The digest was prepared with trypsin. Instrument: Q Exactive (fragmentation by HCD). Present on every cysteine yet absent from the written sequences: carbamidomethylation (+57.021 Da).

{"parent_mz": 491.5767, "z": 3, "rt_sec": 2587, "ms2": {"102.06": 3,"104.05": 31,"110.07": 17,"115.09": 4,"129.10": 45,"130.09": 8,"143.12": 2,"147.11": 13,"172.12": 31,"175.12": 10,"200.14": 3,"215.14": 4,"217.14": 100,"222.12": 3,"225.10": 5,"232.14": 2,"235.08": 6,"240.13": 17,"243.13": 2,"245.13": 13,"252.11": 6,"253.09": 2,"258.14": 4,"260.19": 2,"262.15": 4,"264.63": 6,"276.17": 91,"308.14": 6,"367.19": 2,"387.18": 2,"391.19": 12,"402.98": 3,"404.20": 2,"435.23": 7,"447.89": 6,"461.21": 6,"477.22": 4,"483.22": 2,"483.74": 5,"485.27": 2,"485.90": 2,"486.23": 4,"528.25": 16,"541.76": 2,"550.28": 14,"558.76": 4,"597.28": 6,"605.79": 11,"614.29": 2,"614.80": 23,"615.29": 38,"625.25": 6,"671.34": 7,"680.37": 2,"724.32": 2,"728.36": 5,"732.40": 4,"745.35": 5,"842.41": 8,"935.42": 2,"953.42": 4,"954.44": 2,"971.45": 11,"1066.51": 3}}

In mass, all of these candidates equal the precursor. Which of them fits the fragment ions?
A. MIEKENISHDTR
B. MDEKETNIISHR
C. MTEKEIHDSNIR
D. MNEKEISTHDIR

A. The b and y ion matches total 17 for A, 3 for B, 2 for C and 4 for D.

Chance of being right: 99%
Assigned peaks: 175.12 y_1, 276.17 y_2, 391.19 y_3, 528.25 y_4, 264.63 y_4++, 615.29 y_5, 308.14 y_5++, 728.36 y_6, 842.41 y_7, 971.45 y_8, 486.23 y_8++, 550.28 y_9++, 367.19 y_9+++, 614.80 y_10++, 671.34 y_11++, 447.89 y_11+++, 245.13 b_2, 745.35 b_6, 541.76 b_9++, 597.28 y_5-H2O, 477.22 y_8-H2O++, 605.79 y_10-H2O++, 217.14 a_2, 485.90 prec-NH3+++, 215.14 IE-CO internal, 225.10 SH internal, 240.13 EK-H2O internal, 243.13 IE internal, 253.09 HD internal, 258.14 EK internal, 387.18 EKE internal, 102.06 immonium E, 104.05 immonium M, 110.07 immonium H